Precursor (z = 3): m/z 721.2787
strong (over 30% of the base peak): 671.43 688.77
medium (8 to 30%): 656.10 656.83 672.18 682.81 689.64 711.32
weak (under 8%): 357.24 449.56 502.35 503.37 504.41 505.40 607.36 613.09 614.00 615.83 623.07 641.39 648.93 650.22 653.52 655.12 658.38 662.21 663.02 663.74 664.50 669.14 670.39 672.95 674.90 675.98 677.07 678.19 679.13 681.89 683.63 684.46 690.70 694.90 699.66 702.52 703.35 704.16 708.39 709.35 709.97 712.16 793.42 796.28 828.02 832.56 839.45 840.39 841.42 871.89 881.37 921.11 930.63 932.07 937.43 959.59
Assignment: REDS(ph)EVQNES(ph)DGHTDRK, probability 0.75 / REDS(ph)EVQNESDGHT(ph)DRK, probability 0.20
Species: Mus musculus
Labelled peaks, taking the likeliest candidate: y5 at 656.10, b5-H2O at 679.13, parent-H3PO4³⁺ at 688.77

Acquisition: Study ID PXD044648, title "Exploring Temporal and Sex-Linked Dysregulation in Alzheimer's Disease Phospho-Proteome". This sample is of Mus musculus origin. Sample details: material: hippocampus; time: 9 months of age; extract: TiO2-enriched phosphopeptides. Proteins were digested with trypsin. The fragmentation method was CID, and the measurements were made on LTQ Orbitrap Elite. Fragment masses are of low resolution, good to about 0.5 m/z.